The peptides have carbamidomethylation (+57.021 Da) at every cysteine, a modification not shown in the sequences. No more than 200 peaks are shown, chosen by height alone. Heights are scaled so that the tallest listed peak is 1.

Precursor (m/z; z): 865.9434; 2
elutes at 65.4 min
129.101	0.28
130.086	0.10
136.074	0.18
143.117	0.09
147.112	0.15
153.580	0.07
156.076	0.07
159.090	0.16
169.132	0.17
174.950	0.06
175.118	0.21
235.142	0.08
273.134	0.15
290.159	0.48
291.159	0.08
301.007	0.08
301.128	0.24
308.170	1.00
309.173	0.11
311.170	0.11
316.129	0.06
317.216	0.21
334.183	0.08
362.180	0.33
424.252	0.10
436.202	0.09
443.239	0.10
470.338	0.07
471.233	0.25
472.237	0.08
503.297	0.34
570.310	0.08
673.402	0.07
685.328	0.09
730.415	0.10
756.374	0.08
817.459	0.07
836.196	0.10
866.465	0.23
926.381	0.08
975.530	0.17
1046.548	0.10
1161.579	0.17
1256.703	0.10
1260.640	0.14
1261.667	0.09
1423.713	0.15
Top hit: GIHYVDAGTSGGIWGLK
Probability correct: 99%
PTMs: none; Calculated monoisotopic mass: 1729.8788 Da; Precursor error: -3.8 ppm; Intensity explained: 69%; Cleavages seen: 11 of 16; Protein: 6-phosphogluconate dehydrogenase (Decarboxylating) (gnd, A0A0K2GAZ1); Residues: 112-128; Organism: Nitrospira moscoviensis; Measured neutral mass: 1729.872 Da; Stretches of unproven order: G1-H3, G8-T9, G12-I13, G15-L16
Peak annotations:
mz,ion
129.10,y1-H2O
130.09,y1-NH3
136.07,immonium Y
143.12,a2
147.11,y1
159.09,immonium W
273.13,int. HY-CO
290.16,b3-H2O
301.13,int. HY
308.17,b3
309.17,b3 isotope
317.22,y3
443.24,a4
471.23,b4
472.24,b4 isotope
503.30,y4
570.31,b5
673.40,y6
685.33,b6
730.42,y7
756.37,b7
817.46,y8
975.53,y10
1046.55,y11
1161.58,y12
1260.64,y13
1423.71,y14

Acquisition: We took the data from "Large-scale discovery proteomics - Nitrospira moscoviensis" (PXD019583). The material is from Nitrospira moscoviensis. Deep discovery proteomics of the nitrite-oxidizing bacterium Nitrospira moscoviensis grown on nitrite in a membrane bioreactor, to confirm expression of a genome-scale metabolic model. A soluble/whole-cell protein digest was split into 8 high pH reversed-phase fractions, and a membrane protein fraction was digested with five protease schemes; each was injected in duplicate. Recorded for this sample: run type: fraction series; strain: M-1; genome: NZ_CP011801.1; material: cells; medium: NOB mineral salts medium with nitrite; setting: membrane bioreactor, steady state; extract: soluble protein fraction, high pH reversed-phase fractionated; fraction: high pH fraction 6. The protease used was trypsin. Instrument: Q Exactive.